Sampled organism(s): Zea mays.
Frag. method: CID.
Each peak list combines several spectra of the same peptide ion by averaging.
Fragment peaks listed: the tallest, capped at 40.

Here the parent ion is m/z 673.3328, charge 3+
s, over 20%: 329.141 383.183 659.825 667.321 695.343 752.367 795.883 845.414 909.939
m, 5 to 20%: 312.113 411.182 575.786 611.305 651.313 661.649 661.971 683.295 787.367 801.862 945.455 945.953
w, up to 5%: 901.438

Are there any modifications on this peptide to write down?
Negative.

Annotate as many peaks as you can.
b3-17 312.11, b3 329.14, b4-17 411.18, y10^2+ 575.79, y11^2+ 611.31, y12-17^2+ 651.31, y12^2+ 659.83, precursor-18^3+ 667.32, b7-17 683.30, y13^2+ 695.34, y14^2+ 752.37, y15-17^2+ 787.37, y15^2+ 795.88, y17^2+ 909.94, y18^2+ 945.46, y18^2+ M+1 945.95

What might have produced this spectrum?
QAEVSNAPAYGRPQYGGPR
Confidence: confident